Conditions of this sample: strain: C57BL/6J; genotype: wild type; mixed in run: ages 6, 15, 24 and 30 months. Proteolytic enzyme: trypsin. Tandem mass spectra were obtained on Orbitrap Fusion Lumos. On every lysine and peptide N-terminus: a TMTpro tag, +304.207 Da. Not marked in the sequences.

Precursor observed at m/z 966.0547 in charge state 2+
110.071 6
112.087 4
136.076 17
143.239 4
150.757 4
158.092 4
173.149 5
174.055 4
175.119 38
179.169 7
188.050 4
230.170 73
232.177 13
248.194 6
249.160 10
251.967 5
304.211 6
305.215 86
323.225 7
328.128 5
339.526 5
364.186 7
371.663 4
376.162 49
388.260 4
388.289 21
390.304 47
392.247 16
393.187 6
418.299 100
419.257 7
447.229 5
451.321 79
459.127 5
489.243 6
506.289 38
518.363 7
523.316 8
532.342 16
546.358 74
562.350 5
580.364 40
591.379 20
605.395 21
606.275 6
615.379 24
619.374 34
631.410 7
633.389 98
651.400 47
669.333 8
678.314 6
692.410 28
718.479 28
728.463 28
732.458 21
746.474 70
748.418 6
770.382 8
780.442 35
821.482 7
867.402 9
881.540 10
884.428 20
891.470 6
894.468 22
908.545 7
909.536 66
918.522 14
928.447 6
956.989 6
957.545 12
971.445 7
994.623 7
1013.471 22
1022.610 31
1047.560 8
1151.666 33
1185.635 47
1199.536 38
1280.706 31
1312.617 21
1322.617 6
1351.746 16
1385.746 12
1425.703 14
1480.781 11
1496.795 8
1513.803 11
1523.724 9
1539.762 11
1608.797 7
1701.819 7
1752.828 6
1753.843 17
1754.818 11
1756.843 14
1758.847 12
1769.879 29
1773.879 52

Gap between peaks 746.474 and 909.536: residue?
The two peaks differ by 163.062; this matches tyrosine (Y), residue mass 163.063.

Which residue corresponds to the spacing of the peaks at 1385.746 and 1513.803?
For a gap of 128.057, the match is glutamine (Q), with residue mass 128.059.

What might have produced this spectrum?
LQSIYIEEAEK (secure)

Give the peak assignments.
immonium Y = 136.076, cleaved tag = 305.215, internal SIY = 364.186, a1 = 390.304, b1 = 418.299, y1 = 451.321, a2 = 518.363, b2 = 546.358, y2-H2O = 562.350, y2 = 580.364, a3 = 605.395, b3-H2O = 615.379, b3 = 633.389, y3 = 651.400, a4 = 718.479, b4-H2O = 728.463, b4 = 746.474, y4 = 780.442, a5 = 881.540, y5-H2O = 891.470, b5 = 909.536, parent-NH3²⁺ = 957.545, b7 = 1151.666, y7 = 1185.635, b8 = 1280.706, b9 = 1351.746, y9 = 1385.746, b10 = 1480.781, y10-NH3 = 1496.795, y10 = 1513.803

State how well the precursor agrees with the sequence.
The calculated value is m/z 966.0527, and the resulting error is +2.1 ppm.

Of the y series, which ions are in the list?
y1, y2, y3, y4, y7, y9 and y10.

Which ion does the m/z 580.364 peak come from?
Peak m/z 580.364 -> y2: the last 2 residues (EK), charge 1+.